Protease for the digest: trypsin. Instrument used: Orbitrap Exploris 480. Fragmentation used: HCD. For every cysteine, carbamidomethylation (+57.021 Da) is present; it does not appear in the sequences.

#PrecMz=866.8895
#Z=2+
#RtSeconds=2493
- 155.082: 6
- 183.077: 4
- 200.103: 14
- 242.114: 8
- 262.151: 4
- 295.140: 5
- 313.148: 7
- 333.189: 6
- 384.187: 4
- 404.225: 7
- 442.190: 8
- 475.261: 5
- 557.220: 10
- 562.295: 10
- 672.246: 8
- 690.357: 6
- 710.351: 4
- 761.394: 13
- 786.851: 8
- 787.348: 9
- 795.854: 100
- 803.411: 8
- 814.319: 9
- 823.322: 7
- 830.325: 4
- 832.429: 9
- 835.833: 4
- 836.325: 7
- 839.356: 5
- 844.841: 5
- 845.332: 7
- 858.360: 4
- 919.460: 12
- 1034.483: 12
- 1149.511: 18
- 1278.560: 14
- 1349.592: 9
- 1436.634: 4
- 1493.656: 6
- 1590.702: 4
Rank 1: AAPGSAEDDSAAQSAAASR, probability 99%
Mods: none; Molecular formula: C67H109N23O31; Calculated mass: 1731.7660 Da; Precursor mass error: -0.9 ppm; Cleavages seen: 16 of 18; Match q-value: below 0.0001
Peak identities: 262.151 = y2, 333.189 = y3, 404.225 = y4, 475.261 = y5, 562.295 = y6, 690.357 = y7, 761.394 = y8, 832.429 = y9, 919.460 = y10, 1034.483 = y11, 1149.511 = y12, 1278.560 = y13, 1349.592 = y14, 1436.634 = y15, 1493.656 = y16, 1590.702 = y17, 795.854 = y17^2, 384.187 = b5, 814.319 = b9, 786.851 = y17-H2O^2, 787.348 = y17-NH3^2, 155.082 = int. PG, 200.103 = int. AQ, 242.114 = int. PGS, 557.220 = int. PGSAED